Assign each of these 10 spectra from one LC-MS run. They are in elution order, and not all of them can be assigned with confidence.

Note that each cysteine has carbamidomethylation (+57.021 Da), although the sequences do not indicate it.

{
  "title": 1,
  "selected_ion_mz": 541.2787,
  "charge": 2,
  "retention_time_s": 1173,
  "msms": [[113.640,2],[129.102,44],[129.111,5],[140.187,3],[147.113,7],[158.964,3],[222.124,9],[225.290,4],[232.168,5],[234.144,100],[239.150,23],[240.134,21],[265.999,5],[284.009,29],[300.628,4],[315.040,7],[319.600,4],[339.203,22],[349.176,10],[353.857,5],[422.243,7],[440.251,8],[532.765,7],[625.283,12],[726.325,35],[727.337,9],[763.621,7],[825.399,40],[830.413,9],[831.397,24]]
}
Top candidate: QKVTFEDSK (confidence 99%)
Modifications: none
Molecular formula: C47H76N12O17
Cleavages seen: 6 of 8
Protein: Melanoma inhibitory activity protein 2 (MIA2, Q96PC5)
Annotated peaks: 129.102 = y1-H2O, 147.113 = y1, 234.144 = y2, 239.150 = b2-H2O, 240.134 = b2-NH3, 339.203 = b3-NH3, 349.176 = y3, 440.251 = b4-NH3, 532.765 = parent-NH3 2+, 625.283 = y5, 726.325 = y6, 825.399 = y7

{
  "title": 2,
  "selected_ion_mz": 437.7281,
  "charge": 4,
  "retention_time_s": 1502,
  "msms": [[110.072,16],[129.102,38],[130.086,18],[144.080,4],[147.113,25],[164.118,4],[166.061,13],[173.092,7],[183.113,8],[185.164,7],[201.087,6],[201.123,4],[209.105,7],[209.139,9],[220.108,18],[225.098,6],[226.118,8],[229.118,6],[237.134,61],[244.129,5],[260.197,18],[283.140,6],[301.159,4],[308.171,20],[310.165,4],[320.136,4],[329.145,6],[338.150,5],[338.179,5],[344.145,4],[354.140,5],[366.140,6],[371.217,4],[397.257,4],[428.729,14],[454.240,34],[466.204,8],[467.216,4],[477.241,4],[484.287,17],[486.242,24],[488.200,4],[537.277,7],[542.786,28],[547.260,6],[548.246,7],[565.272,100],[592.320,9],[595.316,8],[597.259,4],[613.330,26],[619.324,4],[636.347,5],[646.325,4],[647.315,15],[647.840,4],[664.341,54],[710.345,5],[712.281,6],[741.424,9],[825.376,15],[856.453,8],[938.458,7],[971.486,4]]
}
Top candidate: VHAEQVLN(+0.98)DKESHIK (confidence 99%)
Modifications: deamidation on N8
Molecular formula: C75H122N22O26
Cleavages seen: 12 of 14
Protein: Melanoma inhibitory activity protein 2 (MIA2, Q96PC5)
Annotated peaks: 110.072 = immonium H, 129.102 = y1-H2O, 130.086 = y1-NH3, 147.113 = y1, 173.092 = int AE-CO, 201.087 = int AE, 201.123 = int LN(+0.98)-CO, 209.139 = a2, 225.098 = int SH, 229.118 = int LN(+0.98), 237.134 = b2, 244.129 = int DK, 260.197 = y2, 283.140 = b5 2+, 308.171 = b3, 329.145 = int AEQ, 344.145 = int LN(+0.98)D, 354.140 = int ESH, 371.217 = y6 2+, 397.257 = y3, 428.729 = y7 2+, 466.204 = int HAEQ, 477.241 = y8-H2O 2+, 484.287 = y4, 486.242 = y8 2+, 488.200 = int N(+0.98)DKE, 537.277 = a5, 542.786 = y9 2+, 547.260 = b5-H2O, 548.246 = b5-NH3, 565.272 = b5, 592.320 = y10 2+, 595.316 = y5-H2O, 613.330 = y5, 636.347 = a6, 646.325 = b6-H2O, 647.315 = b6-NH3, 647.840 = y11-NH3 2+, 664.341 = b6, 741.424 = y6, 856.453 = y7, 971.486 = y8

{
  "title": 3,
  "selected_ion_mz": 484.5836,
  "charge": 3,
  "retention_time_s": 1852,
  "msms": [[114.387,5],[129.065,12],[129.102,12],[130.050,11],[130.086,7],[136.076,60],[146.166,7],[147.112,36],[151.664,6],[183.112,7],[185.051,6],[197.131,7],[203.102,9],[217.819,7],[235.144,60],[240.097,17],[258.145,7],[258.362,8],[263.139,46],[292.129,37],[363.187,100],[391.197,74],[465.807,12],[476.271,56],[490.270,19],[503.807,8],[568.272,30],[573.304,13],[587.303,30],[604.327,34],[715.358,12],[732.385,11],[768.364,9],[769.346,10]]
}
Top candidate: VYQVTEQQISEK (confidence 99%)
Modifications: none
Molecular formula: C63H102N16O23
Cleavages seen: 8 of 11
Protein: Transport and Golgi organization protein 1 homolog (MIA3, Q5JRA6)
Annotated peaks: 129.102 = y1-H2O, 130.086 = y1-NH3, 136.076 = immonium Y, 147.112 = y1, 235.144 = a2, 258.145 = y2-H2O, 263.139 = b2, 292.129 = int YQ, 363.187 = y3, 391.197 = b3, 476.271 = y4, 490.270 = b4, 573.304 = b5-H2O, 587.303 = y5-NH3, 604.327 = y5, 715.358 = y6-NH3, 732.385 = y6

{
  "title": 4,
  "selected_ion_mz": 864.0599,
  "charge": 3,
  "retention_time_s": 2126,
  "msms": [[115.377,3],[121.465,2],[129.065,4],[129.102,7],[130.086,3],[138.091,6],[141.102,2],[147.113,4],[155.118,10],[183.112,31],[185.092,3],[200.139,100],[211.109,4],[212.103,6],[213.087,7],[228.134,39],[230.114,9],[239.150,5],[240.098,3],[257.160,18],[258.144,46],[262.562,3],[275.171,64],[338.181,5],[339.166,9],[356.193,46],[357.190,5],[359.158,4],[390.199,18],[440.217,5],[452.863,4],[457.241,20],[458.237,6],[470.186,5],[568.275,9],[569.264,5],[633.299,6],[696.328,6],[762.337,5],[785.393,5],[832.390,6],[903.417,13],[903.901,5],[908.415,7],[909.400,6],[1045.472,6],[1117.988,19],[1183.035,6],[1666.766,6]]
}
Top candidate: NLQTEQASLQSENTHFENEN(+0.98)QK (confidence 90%)
Modifications: deamidation on N20
Molecular formula: C106H164N32O44
Cleavages seen: 9 of 21
Protein: Melanoma inhibitory activity protein 2 (MIA2, Q96PC5)
Annotated peaks: 129.102 = y1-H2O, 130.086 = y1-NH3, 138.091 = y2 2+, 147.113 = y1, 200.139 = a2, 211.109 = b2-NH3, 212.103 = int QT-H2O, 228.134 = b2, 230.114 = int QT, 257.160 = y2-H2O, 258.144 = y2-NH3, 275.171 = y2, 338.181 = b3-H2O, 339.166 = b3-NH3, 356.193 = b3, 359.158 = int QTE, 390.199 = y3, 440.217 = b4-NH3, 457.241 = b4, 568.275 = b5-H2O, 569.264 = b5-NH3, 696.328 = b6-H2O, 762.337 = y6, 785.393 = b7, 832.390 = b15-H2O 2+, 903.417 = y15 2+, 909.400 = y7, 1117.988 = y19 2+

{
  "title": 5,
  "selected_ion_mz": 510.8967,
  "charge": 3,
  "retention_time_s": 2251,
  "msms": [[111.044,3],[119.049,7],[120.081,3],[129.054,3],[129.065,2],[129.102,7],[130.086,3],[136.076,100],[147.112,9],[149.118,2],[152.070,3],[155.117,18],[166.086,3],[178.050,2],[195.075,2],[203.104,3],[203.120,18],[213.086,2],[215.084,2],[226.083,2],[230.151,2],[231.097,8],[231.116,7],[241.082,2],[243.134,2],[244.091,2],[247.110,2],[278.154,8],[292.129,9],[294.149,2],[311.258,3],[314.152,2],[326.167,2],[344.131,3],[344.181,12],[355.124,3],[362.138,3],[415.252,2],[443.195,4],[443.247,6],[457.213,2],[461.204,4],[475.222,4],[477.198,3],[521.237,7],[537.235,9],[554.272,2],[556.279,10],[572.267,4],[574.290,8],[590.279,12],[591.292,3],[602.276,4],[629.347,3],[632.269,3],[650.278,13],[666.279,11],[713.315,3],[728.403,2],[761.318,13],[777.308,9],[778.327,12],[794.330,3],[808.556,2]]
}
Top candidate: VMTELYQENEM(+15.99)K (confidence 99%)
Modifications: oxidation on M11
Molecular formula: C64H103N15O24S2
Cleavages seen: 8 of 11
Annotated peaks: 129.102 = y1-H2O, 130.086 = y1-NH3, 136.076 = immonium Y, 147.112 = y1, 203.104 = int TE-CO, 203.120 = a2, 213.086 = int TE-H2O, 226.083 = int EN-H2O, 230.151 = y2-CH4SO, 231.097 = int TE, 231.116 = b2, 243.134 = int EL, 244.091 = int EN, 292.129 = int YQ, 294.149 = y2, 314.152 = b3-H2O, 344.181 = int TEL, 362.138 = int MTE, 443.195 = b4-H2O, 461.204 = b4, 475.222 = int MTEL, 537.235 = y4, 556.279 = b5-H2O, 574.290 = b5, 602.276 = y5-CH4SO, 666.279 = y5, 777.308 = y6-NH3, 794.330 = y6

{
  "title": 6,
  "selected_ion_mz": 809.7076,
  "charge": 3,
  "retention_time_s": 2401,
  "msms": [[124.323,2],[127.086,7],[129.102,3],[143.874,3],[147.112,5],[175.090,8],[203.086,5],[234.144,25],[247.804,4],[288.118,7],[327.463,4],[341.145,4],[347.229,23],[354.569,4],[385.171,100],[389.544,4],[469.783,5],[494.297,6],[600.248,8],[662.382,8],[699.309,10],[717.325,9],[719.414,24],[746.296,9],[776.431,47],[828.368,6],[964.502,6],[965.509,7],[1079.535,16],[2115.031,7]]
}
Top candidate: AMQGTEVGQTDQTDSTGGPAFLSK with an M+1 precursor (confidence 90%)
Modifications: none
Molecular formula: C100H160N28O40S
Cleavages seen: 11 of 23
Protein: Transport and Golgi organization protein 1 homolog (MIA3, Q5JRA6)
Annotated peaks: 129.102 = y1-H2O, 147.112 = y1, 175.090 = a2, 203.086 = b2, 234.144 = y2, 288.118 = int GTE, 347.229 = y3, 494.297 = y4, 600.248 = b6-H2O, 662.382 = y6, 699.309 = b7-H2O, 717.325 = b7, 719.414 = y7, 776.431 = y8, 964.502 = y10, 965.509 = y10 iso1, 1079.535 = y11

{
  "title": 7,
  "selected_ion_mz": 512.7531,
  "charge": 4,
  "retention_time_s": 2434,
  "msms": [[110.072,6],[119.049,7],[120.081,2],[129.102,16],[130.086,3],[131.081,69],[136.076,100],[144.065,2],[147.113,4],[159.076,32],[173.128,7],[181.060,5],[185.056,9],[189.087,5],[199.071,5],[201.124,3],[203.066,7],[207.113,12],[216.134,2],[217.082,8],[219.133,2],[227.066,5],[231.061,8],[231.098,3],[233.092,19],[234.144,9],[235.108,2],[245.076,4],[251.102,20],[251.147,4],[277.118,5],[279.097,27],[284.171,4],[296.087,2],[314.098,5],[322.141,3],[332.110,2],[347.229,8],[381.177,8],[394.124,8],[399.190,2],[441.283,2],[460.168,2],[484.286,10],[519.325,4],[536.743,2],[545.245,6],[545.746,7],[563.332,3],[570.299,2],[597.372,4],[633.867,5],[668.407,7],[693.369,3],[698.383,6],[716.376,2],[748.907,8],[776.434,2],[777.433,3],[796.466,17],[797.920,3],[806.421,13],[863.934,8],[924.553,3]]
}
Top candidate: SAYDDTENDLKGAAIHISK (confidence 99%)
Modifications: none
Molecular formula: C87H138N24O33
Cleavages seen: 15 of 18
Protein: Transport and Golgi organization protein 1 homolog (MIA3, Q5JRA6)
Annotated peaks: 110.072 = immonium H, 129.102 = y1-H2O, 130.086 = y1-NH3, 131.081 = a2, 136.076 = immonium Y, 147.113 = y1, 159.076 = b2, 173.128 = int IS-CO, 189.087 = int DT-CO, 199.071 = int DT-H2O, 201.124 = int IS, 203.066 = int DD-CO, 207.113 = int AY-CO, 216.134 = y2-H2O, 217.082 = int DT, 231.061 = int DD, 231.098 = int TE, 234.144 = y2, 235.108 = int AY, 251.102 = int YD-CO, 279.097 = int YD, 314.098 = int DDT-H2O, 322.141 = b3, 332.110 = int DDT, 347.229 = y3, 394.124 = int YDD, 460.168 = int DTEN, 484.286 = y4, 519.325 = y10 2+, 597.372 = y5, 633.867 = y12 2+, 668.407 = y6, 698.383 = y13 2+, 748.907 = y14 2+, 796.466 = y8, 806.421 = y15 2+, 863.934 = y16 2+, 924.553 = y9

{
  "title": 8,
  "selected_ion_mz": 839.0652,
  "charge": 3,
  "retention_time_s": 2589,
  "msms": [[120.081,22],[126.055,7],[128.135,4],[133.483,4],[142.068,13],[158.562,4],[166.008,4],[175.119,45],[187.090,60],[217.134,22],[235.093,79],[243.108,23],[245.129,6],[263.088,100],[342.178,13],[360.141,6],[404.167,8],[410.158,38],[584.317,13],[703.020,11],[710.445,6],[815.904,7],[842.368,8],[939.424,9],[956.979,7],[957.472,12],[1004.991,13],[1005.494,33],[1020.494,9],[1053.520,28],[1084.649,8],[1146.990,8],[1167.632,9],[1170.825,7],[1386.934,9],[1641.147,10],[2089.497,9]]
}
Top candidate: MMFPPPGQSYPDSALPPQRQDR (confidence 60%)
Annotated peaks: 120.081 = immonium F, 175.119 = y1, 217.134 = int FP-CO, 235.093 = a2, 245.129 = int FP, 263.088 = b2, 410.158 = b3, 584.317 = y10 2+, 1004.991 = y18 2+, 1053.520 = y19 2+, 1167.632 = y10

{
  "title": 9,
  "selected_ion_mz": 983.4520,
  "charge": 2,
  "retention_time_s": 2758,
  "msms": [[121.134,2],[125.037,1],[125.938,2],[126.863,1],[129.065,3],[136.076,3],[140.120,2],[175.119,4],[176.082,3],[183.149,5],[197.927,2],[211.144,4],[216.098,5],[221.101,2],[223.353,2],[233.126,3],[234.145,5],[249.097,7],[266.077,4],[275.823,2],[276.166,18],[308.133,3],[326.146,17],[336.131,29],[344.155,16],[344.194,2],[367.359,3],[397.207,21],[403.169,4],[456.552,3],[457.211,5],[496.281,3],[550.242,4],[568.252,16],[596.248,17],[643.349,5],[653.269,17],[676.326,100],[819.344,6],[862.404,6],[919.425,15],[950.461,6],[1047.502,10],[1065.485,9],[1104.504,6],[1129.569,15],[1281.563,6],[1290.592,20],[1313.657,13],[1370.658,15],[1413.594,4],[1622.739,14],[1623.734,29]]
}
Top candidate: (-17.03)-QHSPYGPSPLGWPSSETR (confidence 99%)
Modifications: cyclisation to pyroglutamate on the N-terminus
Molecular formula: C88H124N24O28
Cleavages seen: 10 of 17
Protein: cTAGE family member 2 (CTAGE1, Q96RT6)
Annotated peaks: 136.076 = immonium Y, 175.119 = y1, 183.149 = int PL-CO, 211.144 = int PL, 221.101 = a2, 249.097 = b2, 276.166 = y2, 308.133 = a3, 336.131 = b3, 568.252 = a5, 596.248 = b5, 653.269 = b6, 676.326 = y6, 819.344 = b8-H2O, 862.404 = y7, 919.425 = y8, 1104.504 = b11, 1129.569 = y10, 1290.592 = b12, 1313.657 = y12, 1370.658 = y13

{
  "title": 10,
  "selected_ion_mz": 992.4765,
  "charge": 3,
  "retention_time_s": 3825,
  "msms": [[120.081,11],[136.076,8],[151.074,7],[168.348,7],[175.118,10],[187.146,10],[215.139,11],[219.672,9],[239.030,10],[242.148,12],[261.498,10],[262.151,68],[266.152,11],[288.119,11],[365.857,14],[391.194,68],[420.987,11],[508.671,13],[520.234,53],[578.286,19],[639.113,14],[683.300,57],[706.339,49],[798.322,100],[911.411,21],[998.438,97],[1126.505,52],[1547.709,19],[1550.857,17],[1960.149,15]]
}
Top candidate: ISETFQLDSNLGEISTLQSLDYEESR with an M+1 precursor (confidence 90%)
Modifications: none
Molecular formula: C127H200N32O50
Cleavages seen: 11 of 25
Protein: Protocadherin gamma-A5 (PCDHGA5, Q9Y5G8)
Annotated peaks: 120.081 = immonium F, 136.076 = immonium Y, 175.118 = y1, 187.146 = int TL-CO, 215.139 = int TL, 242.148 = int QL, 262.151 = y2, 391.194 = y3, 520.234 = y4, 578.286 = b5, 683.300 = y5, 706.339 = b6, 798.322 = y6, 911.411 = y7, 998.438 = y8, 1126.505 = y9

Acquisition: Taxon: Homo sapiens. The digestion used trypsin. Peptides were fragmented with HCD.